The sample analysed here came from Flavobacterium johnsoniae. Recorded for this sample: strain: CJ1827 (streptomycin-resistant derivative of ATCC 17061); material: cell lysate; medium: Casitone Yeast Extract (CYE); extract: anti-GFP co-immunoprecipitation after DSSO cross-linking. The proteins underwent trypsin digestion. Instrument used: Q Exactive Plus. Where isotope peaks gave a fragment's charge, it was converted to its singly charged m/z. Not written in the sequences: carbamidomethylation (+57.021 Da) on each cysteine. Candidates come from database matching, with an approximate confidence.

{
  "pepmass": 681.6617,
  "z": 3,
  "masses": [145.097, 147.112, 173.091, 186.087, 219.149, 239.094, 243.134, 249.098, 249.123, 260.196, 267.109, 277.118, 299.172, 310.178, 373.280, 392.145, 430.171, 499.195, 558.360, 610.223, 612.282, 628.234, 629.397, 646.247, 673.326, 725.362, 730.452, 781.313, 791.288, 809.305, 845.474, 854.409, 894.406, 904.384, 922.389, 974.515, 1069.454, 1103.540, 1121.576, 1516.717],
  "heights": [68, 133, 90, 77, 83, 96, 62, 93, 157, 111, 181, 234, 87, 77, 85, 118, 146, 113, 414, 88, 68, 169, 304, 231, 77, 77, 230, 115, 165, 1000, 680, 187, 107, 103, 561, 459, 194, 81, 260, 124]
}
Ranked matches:
* EHYSEYIFEDTAGQLLK, probability 0.75
* EHYSEYIFEDTAANLLK, probability 0.25
Neutral mass: 2041.963 Da
Fragment ions, assuming the first: 145.097: internal-TA-CO; 147.112: y1+; 173.091: internal-TA; 186.087: internal-GQ; 249.098: b2-H2O+; 249.123: internal-FE-CO; 260.196: y2+; 267.109: b2+; 277.118: internal-FE; 299.172: internal-GQL; 373.280: y3+; 392.145: internal-FED; 430.171: b3+; 499.195: b4-H2O+; 558.360: y5+; 628.234: b5-H2O+; 629.397: y6+; 646.247: b5+; 730.452: y7+; 781.313: a6+; 791.288: b6-H2O+; 809.305: b6+; 845.474: y8+; 904.384: b7-H2O+; 922.389: b7+; 974.515: y9+; 1069.454: b8+; 1121.576: y10+